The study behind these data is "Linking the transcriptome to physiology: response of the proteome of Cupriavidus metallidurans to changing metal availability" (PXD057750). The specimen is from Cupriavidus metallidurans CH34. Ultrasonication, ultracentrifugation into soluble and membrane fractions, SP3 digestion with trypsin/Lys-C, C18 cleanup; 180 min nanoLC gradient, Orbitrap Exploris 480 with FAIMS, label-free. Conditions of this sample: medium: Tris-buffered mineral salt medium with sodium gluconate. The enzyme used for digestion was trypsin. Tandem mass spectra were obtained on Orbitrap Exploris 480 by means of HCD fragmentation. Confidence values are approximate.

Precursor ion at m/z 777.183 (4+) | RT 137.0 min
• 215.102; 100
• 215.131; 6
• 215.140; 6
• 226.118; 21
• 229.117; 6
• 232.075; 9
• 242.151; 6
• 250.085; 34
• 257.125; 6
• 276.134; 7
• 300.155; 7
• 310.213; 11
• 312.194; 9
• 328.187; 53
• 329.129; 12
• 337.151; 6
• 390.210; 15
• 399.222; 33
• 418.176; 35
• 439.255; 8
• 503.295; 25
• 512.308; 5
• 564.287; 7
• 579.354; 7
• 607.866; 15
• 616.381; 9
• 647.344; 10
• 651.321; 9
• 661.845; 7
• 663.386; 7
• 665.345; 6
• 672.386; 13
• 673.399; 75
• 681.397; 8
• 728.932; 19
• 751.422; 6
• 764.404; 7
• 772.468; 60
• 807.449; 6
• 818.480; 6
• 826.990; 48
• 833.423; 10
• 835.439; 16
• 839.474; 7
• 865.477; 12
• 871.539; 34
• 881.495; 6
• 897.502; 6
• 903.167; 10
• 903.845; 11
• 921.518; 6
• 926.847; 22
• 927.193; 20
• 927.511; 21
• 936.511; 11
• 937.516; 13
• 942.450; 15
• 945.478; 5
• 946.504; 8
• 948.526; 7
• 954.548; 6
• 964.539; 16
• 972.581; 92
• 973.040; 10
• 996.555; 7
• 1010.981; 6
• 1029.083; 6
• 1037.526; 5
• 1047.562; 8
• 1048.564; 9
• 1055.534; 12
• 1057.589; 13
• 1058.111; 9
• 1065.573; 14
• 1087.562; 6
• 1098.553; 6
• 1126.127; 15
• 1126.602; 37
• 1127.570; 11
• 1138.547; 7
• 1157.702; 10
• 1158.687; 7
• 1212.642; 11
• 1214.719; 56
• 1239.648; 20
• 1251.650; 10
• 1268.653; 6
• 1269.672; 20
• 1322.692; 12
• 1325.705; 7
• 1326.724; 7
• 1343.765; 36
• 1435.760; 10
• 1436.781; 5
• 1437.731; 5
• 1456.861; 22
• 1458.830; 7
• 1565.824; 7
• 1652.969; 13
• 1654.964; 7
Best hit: DVIALSQQHGISGFPVLEGK(+57.02)TVVGIITNR - highly likely
Mods: carbamidomethylation on K20 | Molecular formula: C138H229N39O42 | Share of listed intensity explained: 58% | Backbone bonds with an ion: 19 of 28 | From protein: Inosine-5'-monophosphate dehydrogenase (guaB, Q1LND2) | Protein's organism: Cupriavidus metallidurans | Neutral mass: 3104.703 Da | Residues whose order the peaks leave open: D1-V2, S6-Q8, I11-F14, P15-V16, T27-R29
What each peak is: 390.210 -> y3; 503.295 -> y4; 616.381 -> y5; 673.399 -> y6; 772.468 -> y7; 871.539 -> y8; 972.581 -> y9; 1157.702 -> y10; 579.354 -> y10^2+; 1214.719 -> y11; 607.866 -> y11^2+; 1343.765 -> y12; 672.386 -> y12^2+; 1456.861 -> y13; 728.932 -> y13^2+; 1652.969 -> y15; 826.990 -> y15^2+; 1029.083 -> y19^2+; 1057.589 -> y20^2+; 1126.127 -> y21^2+; 865.477 -> y24^3+; 903.167 -> y25^3+; 926.847 -> y26^3+; 964.539 -> y27^3+; 215.102 -> b2; 328.187 -> b3; 399.222 -> b4; 512.308 -> b5; 946.504 -> b18^2+; 1326.724 -> y12-17; 663.386 -> y12-18^2+; 818.480 -> y15-17^2+; 215.140 -> internal-IT; 257.125 -> internal-QQ; 300.155 -> internal-LEG; 310.213 -> internal-PVL; 439.255 -> internal-PVLE; 681.397 -> internal-PVLEGK(+57.02)